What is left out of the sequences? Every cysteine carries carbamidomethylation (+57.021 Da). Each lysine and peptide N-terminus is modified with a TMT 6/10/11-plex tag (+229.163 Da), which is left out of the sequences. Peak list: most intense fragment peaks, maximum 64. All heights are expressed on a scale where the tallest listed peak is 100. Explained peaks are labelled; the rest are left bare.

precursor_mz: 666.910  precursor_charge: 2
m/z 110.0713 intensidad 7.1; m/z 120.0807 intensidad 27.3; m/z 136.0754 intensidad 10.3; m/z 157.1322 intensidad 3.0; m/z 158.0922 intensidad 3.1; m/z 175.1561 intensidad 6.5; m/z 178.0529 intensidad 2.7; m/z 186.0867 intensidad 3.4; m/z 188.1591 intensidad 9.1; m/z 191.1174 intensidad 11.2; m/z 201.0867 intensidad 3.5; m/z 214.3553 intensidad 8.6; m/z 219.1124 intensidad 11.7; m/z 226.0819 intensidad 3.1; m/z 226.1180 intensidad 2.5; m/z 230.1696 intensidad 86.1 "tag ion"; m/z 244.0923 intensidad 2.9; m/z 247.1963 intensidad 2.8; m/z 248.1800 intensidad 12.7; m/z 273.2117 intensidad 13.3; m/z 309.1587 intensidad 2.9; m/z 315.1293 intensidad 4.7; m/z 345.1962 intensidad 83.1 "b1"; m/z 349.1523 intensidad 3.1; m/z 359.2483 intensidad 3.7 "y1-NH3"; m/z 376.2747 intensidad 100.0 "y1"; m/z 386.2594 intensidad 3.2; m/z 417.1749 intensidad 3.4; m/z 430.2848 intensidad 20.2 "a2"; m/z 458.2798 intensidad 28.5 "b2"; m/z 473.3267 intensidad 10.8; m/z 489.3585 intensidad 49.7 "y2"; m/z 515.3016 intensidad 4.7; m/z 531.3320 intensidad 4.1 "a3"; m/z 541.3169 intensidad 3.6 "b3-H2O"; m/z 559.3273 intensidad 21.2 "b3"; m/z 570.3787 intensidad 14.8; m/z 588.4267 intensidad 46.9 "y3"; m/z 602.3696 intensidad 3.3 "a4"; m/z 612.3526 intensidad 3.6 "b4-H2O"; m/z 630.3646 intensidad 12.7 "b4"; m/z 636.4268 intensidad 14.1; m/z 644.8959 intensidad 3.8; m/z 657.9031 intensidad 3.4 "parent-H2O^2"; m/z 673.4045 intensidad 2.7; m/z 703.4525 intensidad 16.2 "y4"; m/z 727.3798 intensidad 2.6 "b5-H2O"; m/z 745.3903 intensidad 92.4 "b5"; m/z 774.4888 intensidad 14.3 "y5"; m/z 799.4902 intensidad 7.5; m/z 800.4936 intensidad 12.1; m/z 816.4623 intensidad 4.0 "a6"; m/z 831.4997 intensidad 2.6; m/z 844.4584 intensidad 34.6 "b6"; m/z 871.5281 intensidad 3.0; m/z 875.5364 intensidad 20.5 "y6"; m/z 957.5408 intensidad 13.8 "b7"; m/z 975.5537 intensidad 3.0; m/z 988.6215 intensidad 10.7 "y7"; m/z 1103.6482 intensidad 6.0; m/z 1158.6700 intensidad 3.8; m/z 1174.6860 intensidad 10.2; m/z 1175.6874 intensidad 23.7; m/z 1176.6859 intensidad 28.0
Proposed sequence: DITADVLK
P(correct): 99%
Bonds covered: 7 of 7
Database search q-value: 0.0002
Residues the ladder does not order: none

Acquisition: The peptides come from proteins digested with trypsin.